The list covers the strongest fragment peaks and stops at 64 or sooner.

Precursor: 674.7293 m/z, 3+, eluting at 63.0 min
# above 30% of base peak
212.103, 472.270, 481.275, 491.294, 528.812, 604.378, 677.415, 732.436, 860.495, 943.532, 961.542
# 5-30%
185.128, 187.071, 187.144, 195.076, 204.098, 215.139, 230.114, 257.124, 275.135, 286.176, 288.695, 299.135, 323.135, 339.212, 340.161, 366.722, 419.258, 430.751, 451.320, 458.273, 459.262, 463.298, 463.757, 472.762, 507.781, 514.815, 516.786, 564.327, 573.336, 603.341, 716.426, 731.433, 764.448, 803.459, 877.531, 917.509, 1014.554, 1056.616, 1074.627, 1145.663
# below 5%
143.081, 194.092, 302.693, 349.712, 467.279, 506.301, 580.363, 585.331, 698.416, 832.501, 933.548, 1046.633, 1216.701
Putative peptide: [TMTpro]-NPSISQTLLSPEK[TMTpro]
Certainty: high, 99%
PTMs: a TMTpro tag on the N-terminus and a TMTpro tag on K13
Molecular formula: C77[13C]14H154N18[15N]4O28
Bonds covered: 9 of 12
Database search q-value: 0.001
Source protein: Proteasome activator complex subunit 4 (Psme4, Q5SSW2)
Species: Mus musculus
Observed mass: 2021.166 Da
Residues whose order the peaks leave open: P2-S3, Q6-L8
Annotated peaks: 451.32 y1 +K[TMTpro], 580.36 y2 +E, 677.42 y3 +P, 339.21 y3²⁺, 764.45 y4 +S, 877.53 y5 +L, 419.26 b1 +[TMTpro]-N, 603.34 b3 +PS, 716.43 b4 +I, 803.46 b5 +S, 430.75 y5-NH3²⁺, 585.33 b3-H2O, 698.42 b4-H2O, 1014.55 b7-H2O

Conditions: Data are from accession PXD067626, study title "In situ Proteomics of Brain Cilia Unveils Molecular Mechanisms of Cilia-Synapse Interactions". The sample was obtained from Mus musculus. Experimental condition: extract: streptavidin-enriched biotinylated proteins; fraction: fraction 8. The peptides come from proteins digested with trypsin. The peptide ions were fragmented by HCD.